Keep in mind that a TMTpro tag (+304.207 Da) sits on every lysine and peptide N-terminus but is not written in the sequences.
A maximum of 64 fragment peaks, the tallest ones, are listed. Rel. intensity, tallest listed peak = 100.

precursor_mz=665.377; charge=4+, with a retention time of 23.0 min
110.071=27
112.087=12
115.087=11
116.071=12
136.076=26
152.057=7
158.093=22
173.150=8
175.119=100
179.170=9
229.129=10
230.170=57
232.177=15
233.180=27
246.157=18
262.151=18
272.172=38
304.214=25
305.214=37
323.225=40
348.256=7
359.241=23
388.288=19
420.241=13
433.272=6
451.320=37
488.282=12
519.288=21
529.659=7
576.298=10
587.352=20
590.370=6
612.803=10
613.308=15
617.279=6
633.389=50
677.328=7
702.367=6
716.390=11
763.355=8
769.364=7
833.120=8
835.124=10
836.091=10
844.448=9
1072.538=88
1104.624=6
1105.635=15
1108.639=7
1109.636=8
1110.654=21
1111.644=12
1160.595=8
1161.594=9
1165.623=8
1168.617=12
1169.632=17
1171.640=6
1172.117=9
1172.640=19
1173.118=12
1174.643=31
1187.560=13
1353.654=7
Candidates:
* TKSNKDGGNQEVEIAR (prob. 99%)
Elemental formula: C94[13C]21H195N27[15N]6O37; Matched intensity: 33%; Backbone bonds with an ion: 9 of 15; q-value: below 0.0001; Source protein: cAMP-dependent protein kinase type II-alpha regulatory subunit (PRKAR2A, P13861); Position in protein: 314-329; Protein's organism: Homo sapiens; Observed mass: 2657.479 Da
Annotation: R-17 immonium = 112.087, y1-17 = 158.093, y1 = 175.119, y2-17 = 229.129, y2 = 246.157, intact tag = 305.214, y3 = 359.241, y4 = 488.282, b6^3 = 529.659, y5 = 587.352, y6 = 716.390, y7 = 844.448, y10 = 1072.538, y11 = 1187.560

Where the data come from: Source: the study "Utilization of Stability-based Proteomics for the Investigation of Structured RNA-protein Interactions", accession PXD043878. The sample was obtained from Homo sapiens. Sample conditions: strain: LNCaP; material: nuclear lysate. Peptides were generated by digestion with trypsin. Tandem mass spectra were obtained on Orbitrap Exploris 480 by means of HCD fragmentation.